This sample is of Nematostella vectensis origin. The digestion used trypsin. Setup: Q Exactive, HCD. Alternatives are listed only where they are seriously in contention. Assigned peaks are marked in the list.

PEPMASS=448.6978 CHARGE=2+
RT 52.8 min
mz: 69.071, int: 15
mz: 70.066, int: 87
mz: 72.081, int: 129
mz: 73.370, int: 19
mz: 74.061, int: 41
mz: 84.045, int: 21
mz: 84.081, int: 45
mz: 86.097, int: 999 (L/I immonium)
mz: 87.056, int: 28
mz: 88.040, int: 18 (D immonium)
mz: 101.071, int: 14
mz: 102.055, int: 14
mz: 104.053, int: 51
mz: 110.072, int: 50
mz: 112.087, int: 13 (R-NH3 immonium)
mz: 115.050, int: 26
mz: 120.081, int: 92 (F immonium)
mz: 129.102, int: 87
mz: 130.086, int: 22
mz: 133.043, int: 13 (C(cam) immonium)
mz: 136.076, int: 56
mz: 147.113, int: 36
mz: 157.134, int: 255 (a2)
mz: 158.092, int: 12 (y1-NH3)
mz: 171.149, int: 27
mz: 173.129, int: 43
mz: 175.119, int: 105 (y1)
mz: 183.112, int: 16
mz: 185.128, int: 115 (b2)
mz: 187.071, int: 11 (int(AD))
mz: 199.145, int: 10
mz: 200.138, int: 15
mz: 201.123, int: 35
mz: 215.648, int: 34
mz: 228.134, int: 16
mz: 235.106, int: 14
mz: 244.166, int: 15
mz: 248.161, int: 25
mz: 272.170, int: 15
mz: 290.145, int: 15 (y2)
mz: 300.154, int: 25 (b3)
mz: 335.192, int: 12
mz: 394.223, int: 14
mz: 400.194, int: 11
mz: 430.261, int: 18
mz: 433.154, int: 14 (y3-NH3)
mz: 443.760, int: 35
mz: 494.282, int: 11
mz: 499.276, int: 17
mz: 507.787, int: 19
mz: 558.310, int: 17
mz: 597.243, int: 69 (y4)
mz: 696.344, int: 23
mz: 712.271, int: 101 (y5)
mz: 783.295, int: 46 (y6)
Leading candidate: LADFC(cam)DR (prob. 95%)
Molecular formula: C37H57N11O13S
Precursor mass error: -5.3 ppm
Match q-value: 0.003
Protein match: Failed axon connections homolog (NEMVEDRAFT_v1g98829, A7RZI7)
Position in protein: 215-221
Species: Nematostella vectensis
Specificity: one end was not made by the enzyme
Order not shown by the fragments: F4-C5